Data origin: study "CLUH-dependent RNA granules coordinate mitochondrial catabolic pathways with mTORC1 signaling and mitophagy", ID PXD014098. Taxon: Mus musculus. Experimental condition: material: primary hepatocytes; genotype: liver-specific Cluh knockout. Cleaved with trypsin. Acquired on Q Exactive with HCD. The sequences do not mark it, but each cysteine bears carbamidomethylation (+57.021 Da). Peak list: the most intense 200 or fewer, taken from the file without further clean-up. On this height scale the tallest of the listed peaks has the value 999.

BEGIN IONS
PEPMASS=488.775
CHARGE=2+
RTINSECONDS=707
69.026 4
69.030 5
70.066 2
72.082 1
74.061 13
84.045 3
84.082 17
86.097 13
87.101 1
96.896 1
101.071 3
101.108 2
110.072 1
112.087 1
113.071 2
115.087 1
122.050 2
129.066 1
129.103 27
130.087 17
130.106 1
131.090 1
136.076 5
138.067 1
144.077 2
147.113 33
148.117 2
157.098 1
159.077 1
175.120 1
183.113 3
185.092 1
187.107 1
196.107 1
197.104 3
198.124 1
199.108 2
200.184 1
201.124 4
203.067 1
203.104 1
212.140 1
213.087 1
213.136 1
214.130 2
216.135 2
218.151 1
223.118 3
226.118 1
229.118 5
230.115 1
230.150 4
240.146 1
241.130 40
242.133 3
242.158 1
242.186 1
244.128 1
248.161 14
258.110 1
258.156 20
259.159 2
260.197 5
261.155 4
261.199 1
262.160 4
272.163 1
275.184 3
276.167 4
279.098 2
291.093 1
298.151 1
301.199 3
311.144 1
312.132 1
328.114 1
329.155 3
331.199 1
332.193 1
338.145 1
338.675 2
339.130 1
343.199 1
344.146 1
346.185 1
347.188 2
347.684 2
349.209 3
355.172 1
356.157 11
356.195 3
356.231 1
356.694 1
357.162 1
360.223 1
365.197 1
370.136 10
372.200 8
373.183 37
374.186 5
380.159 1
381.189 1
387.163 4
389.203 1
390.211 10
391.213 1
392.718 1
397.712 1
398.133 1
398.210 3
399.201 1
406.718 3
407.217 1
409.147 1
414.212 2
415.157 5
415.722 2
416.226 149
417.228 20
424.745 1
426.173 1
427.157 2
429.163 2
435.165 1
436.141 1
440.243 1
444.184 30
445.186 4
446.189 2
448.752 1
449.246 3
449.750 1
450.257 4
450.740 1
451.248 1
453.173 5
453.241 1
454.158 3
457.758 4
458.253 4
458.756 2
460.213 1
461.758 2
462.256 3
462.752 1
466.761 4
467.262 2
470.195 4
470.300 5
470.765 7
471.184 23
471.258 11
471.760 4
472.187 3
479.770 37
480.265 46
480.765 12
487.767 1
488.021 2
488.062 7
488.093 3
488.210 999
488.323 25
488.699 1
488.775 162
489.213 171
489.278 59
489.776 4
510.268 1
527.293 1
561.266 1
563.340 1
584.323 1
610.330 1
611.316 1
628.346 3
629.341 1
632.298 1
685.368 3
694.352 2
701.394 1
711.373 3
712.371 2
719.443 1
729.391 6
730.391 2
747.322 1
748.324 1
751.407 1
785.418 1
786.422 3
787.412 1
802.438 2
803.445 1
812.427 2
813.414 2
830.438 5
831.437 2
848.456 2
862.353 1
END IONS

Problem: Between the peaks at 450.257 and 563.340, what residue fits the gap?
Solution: The gap comes to 113.083. The residue that fits is leucine or isoleucine (L/I), residue mass 113.084.

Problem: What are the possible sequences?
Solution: QERITTTK
How sure: secure, 98%
Other contenders: none found

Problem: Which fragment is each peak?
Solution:
74.061	T immonium
84.045	E-H2O immonium
84.082	K-NH3 immonium
86.097	L/I immonium
87.101	L/I immonium M+1
101.071	a1
101.108	K immonium
112.087	R-NH3 immonium
129.103	y1-H2O
130.087	y1-NH3
130.106	y1-H2O M+1
131.090	y1-NH3 M+1
147.113	y1
148.117	y1 M+1
185.092	TT-H2O internal
203.104	TT internal
230.115	a2
230.150	y2-H2O
248.161	y2
258.110	b2
331.199	y3-H2O
349.209	y3
356.195	b6-H2O(2+)
356.694	b6-H2O(2+) M+1
360.223	y6(2+)
365.197	b6(2+)
406.718	b7-H2O(2+)
407.217	b7-H2O(2+) M+1
414.212	b3
415.722	b7(2+)
424.745	y7(2+)
450.257	y4
479.770	precursor-H2O(2+)
480.265	precursor-NH3(2+)
480.765	precursor-NH3(2+) M+1
488.775	precursor(2+)
489.278	precursor(2+) M+1
489.776	precursor(2+) M+2
510.268	b4-NH3
527.293	b4
563.340	y5
610.330	b5-H2O
611.316	b5-NH3
628.346	b5
701.394	a6
711.373	b6-H2O
712.371	b6-H2O M+1
719.443	y6
729.391	b6
730.391	b6 M+1
802.438	a7
803.445	a7 M+1
812.427	b7-H2O
813.414	b7-NH3
830.438	b7
831.437	b7 M+1